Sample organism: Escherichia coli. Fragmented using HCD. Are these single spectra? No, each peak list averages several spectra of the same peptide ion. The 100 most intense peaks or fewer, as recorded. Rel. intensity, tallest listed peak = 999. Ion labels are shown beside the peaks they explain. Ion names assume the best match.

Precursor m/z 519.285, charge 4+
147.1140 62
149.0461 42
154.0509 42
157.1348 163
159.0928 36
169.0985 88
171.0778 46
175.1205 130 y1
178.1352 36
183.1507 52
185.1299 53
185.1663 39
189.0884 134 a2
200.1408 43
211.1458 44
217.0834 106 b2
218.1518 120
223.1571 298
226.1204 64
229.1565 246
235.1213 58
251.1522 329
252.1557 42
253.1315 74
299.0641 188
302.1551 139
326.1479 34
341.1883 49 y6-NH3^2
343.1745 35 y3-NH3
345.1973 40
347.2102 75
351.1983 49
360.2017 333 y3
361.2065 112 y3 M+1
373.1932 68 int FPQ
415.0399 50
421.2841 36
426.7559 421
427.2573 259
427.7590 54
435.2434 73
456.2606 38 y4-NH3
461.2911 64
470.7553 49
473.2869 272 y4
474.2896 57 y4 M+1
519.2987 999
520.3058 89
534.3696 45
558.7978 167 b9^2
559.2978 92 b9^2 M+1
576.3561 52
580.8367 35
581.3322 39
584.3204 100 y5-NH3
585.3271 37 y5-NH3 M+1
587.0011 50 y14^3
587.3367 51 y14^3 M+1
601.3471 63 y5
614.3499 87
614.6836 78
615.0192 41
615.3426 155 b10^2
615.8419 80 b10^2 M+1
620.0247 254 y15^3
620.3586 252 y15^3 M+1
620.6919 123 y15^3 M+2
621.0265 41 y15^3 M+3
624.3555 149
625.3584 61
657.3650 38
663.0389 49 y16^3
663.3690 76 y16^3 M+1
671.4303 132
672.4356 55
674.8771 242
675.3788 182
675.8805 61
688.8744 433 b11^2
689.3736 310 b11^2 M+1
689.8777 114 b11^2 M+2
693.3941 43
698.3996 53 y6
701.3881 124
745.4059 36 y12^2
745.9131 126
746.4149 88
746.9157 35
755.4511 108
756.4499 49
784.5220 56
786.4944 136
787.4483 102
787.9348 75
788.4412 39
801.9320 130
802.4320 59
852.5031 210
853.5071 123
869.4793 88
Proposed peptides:
  SEVLRPYRDLFPQIGQR (prob. 0.99)
Mods: none
Formula: C93H148N28O26
Monoisotopic mass: 2073.1120 Da
Explained intensity: 34%
Bonds covered: 11 of 16